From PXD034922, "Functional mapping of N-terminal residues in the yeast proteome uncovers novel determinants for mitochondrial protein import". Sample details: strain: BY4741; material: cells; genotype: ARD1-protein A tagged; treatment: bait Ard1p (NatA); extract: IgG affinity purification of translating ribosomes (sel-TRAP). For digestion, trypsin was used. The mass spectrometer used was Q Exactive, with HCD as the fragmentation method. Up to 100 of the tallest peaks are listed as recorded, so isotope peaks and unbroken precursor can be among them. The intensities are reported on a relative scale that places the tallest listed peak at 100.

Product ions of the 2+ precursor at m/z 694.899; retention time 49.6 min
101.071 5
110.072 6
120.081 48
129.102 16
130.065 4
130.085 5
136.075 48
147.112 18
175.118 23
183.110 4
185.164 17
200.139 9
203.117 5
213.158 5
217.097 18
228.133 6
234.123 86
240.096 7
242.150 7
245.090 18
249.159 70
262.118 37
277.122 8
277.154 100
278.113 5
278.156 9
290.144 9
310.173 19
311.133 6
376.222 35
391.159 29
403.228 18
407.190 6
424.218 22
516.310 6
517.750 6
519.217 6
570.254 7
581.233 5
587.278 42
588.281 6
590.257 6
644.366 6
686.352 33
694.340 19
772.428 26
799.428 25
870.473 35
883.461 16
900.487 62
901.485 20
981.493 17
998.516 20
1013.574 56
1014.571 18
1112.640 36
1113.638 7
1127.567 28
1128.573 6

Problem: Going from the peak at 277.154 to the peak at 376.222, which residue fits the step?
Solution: It works out to 99.068, which fits valine (V) (residue mass 99.068).

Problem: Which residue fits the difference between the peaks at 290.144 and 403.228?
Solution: The interval measures 113.084 and matches leucine or isoleucine (L/I), residue mass 113.084.

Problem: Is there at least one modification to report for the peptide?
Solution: No, none to report.

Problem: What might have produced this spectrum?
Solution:
  LYVIQQQIIDR - near certain, 99%

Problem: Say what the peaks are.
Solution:
175.118  y1
290.144  y2
403.228  y3
516.310  y4
644.366  y5
772.428  y6
900.487  y7
1013.574  y8
1112.640  y9
277.154  b2
376.222  b3
883.461  y7-NH3
249.159  a2
185.164  VI-CO internal
213.158  VI internal
242.150  IQ internal
101.071  immonium Q
136.075  immonium Y
278.156  b2 iso1
901.485  y7 iso1
1014.571  y8 iso1
1113.638  y9 iso1
Likely co-fragmented peptide: NFEQALVYNYK, charge 2, m/z 694.85; its peaks: y1 147.112, b2 262.118, y2 310.173, b3 391.159, y3 424.218, b4 519.217, y4 587.278, b5 590.257, y5 686.352, y6 799.428, y7 870.473, y9 1127.567